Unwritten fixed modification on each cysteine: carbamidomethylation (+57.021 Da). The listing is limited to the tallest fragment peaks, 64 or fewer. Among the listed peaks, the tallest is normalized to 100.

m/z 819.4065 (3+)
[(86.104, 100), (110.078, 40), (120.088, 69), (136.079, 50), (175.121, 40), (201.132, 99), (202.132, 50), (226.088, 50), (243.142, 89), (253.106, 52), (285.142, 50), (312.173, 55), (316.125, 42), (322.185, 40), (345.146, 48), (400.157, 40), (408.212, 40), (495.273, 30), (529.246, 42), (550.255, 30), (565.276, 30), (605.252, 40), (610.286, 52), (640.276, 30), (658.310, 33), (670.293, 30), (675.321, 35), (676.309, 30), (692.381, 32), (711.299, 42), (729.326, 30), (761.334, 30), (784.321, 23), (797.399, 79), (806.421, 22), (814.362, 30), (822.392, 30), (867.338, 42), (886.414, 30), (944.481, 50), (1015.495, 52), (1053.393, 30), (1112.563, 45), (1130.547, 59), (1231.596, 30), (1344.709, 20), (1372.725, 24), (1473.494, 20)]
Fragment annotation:
- 1130.55: y10
- 944.48: y8
- 1112.56: b10
- 175.12: y1
- 322.19: y2
- 692.38: y6-18
- 1231.60: y11
Best hit: IEVIVDDDNVITDAFSSSTLFR
Certainty: 0.90
Other contenders: none close
Elemental formula: C108H170N26O39
Monoisotopic mass: 2455.2118 Da
Error: -5.8 ppm
Share of listed intensity explained: 14%
Bonds covered: 6 of 21
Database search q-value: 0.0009
Observed mass: 2455.198 Da
Order not shown by the fragments: I1-V10, D13-A14, F15-L20

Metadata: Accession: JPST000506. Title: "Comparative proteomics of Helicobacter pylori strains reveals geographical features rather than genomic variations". Conditions of this sample: organism: Helicobacter pylori. Proteolytic enzyme: trypsin.